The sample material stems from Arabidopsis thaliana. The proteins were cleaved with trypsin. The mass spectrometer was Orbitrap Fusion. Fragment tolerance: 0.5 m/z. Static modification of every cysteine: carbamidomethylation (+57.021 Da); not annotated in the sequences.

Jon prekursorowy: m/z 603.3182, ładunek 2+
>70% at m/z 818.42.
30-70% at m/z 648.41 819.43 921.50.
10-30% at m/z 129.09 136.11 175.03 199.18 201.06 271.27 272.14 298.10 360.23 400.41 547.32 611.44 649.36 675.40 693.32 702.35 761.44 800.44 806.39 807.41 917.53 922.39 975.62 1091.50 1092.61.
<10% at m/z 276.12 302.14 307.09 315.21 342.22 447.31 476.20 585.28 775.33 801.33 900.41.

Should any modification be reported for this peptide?
None to report.

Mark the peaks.
175.03 y1
476.20 y4
547.32 y5
648.41 y6
761.44 y7
818.42 y8
917.53 y9
900.41 b11
800.44 y8-H2O
360.23 a5
702.35 a9
649.36 y6 M+1
819.43 y8 M+1

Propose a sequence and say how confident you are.
GSSGVGLTAAVMR [firm, 99%]

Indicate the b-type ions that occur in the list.
b11.

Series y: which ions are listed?
y1, y4, y5, y6, y7, y8 and y9.

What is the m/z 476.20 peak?
The signal at m/z 476.20 is annotated y4: the last 4 residues (AVMR), charge 1+.